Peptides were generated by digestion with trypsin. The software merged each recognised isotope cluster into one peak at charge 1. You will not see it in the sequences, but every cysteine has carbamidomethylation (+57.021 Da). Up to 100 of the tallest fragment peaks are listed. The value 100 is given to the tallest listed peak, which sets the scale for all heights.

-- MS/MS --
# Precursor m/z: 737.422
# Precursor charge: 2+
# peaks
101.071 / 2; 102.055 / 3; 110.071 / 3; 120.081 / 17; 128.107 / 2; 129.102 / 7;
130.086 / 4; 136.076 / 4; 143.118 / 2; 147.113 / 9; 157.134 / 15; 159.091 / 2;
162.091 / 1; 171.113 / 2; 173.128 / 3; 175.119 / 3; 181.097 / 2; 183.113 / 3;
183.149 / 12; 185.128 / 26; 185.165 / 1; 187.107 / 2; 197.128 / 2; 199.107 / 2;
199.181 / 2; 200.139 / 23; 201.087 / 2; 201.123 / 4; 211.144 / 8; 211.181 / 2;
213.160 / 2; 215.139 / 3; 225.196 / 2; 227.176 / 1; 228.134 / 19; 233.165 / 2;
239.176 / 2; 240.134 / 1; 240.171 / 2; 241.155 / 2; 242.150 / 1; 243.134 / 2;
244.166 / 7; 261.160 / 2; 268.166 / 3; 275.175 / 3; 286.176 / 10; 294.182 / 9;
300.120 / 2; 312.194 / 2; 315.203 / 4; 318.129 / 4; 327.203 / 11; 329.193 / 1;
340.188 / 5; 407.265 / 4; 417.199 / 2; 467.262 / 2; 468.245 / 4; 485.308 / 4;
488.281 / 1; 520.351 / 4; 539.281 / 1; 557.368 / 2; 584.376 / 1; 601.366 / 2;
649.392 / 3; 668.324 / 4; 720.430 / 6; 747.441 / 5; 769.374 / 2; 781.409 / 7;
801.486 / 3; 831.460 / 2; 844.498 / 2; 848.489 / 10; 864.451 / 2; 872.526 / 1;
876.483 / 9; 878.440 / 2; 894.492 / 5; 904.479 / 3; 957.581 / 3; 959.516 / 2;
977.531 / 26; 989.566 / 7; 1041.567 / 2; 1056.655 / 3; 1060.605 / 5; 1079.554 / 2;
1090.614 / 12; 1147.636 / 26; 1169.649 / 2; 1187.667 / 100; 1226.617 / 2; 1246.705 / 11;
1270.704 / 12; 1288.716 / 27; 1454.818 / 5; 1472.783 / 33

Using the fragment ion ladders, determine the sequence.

Taking the precursor at m/z 737.422 with its charge of 2+, we get a neutral mass of 1472.829 Da.

y series, read from the C-terminus, starting from water plus a proton (19.018):
y1 147.113: +128.095 = K
y2 244.166: +97.053 = P
y3 315.203: +71.037 = A
y5 485.308: +170.105 = a gap, perhaps A + V, or G + L/I
y6 584.376: +99.068 = V
y7 747.441: +163.065 = Y
y8 876.483: +129.042 = E
y9 989.566: +113.083 = L/I
y10 1060.605: +71.039 = A
y11 1147.636: +87.031 = S
y12 1246.705: +99.069 = V
Taking the last y ion from MH+ leaves 227.13 = a gap, perhaps A + R, or L/I + N, or Q + V

b series, N-terminal end first, starting from the mass of a proton (1.007):
b2 228.134: +227.127 = a gap, perhaps A + R, or L/I + N, or Q + V
b3 327.203: +99.069 = V

Combined: <227.127>VSALEYV<170.105>APK. These steps give only the mass of each gap. Each L may be isoleucine.

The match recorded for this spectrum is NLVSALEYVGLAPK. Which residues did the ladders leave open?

NL weighs 227.127, for the gap of 227.127.
GL weighs 170.106, for the gap of 170.105.
Its calculated mass is 1472.824 Da, and the precursor gives 1472.829.

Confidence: very high
Ion assignments: 147.11: y1 | 244.17: y2 | 315.20: y3 | 485.31: y5 | 584.38: y6 | 747.44: y7 | 876.48: y8 | 989.57: y9 | 1060.61: y10 | 1147.64: y11 | 1246.71: y12 | 228.13: b2 | 327.20: b3 | 129.10: y1-H2O | 130.09: y1-NH3 | 467.26: b5-H2O | 468.25: b5-NH3 | 200.14: a2 | 242.15: int. GLA | 102.06: Imm-E | 136.08: Imm-Y
Another precursor seems to contribute: ALTPLEQAEILFK, charge 2, m/z 736.92; its peaks: 185.13: b2 | 286.18: b3 | 294.18: y2 | 407.27: y3 | 520.35: y4 | 649.39: y5 | 720.43: y6 | 848.49: y7 | 977.53: y8 | 1090.61: y9 | 1187.67: y10 | 1288.72: y11